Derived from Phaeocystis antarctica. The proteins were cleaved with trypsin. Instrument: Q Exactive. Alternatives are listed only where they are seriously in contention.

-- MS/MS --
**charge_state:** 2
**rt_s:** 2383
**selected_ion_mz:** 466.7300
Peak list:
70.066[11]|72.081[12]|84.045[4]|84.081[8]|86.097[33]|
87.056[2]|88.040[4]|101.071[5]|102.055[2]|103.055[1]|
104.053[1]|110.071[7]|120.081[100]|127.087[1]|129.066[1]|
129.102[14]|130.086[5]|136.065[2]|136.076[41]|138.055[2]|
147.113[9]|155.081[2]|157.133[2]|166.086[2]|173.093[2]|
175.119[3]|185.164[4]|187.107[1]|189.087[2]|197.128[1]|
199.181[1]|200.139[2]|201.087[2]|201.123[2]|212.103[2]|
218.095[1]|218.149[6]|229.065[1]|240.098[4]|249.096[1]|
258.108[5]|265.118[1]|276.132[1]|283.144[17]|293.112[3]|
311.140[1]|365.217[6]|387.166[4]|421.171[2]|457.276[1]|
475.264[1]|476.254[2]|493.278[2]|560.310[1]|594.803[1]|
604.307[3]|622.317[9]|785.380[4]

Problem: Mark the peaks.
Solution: {"147.113": "y1", "218.149": "y2", "365.217": "y3", "493.278": "y4", "622.317": "y5", "785.380": "y6", "311.140": "b2", "129.102": "y1-H2O", "130.086": "y1-NH3", "200.139": "y2-H2O", "201.123": "y2-NH3", "475.264": "y4-H2O", "476.254": "y4-NH3", "604.307": "y5-H2O", "283.144": "a2", "240.098": "internal EQ-H2O", "258.108": "internal EQ", "265.118": "internal YE-CO", "276.132": "internal QF", "293.112": "internal YE", "421.171": "internal YEQ", "84.045": "immonium E-H2O", "84.081": "immonium K-NH3", "101.071": "immonium Q", "102.055": "immonium E", "120.081": "immonium F", "136.076": "immonium Y"}

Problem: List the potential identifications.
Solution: FYEQFAK
Estimated probability: 99%
Runners-up: none found

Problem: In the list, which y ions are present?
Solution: y1, y2, y3, y4, y5 and y6.

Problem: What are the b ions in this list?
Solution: b2.

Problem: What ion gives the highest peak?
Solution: For m/z 120.081, the assignment is immonium F: the immonium ion of phenylalanine.

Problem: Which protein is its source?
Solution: Histidine kinase/HSP90-like ATPase domain-containing protein (PANT1444_LOCUS2762, A0A6T7NR60), residues 417 to 423; it is shared, with other genes numbering 1.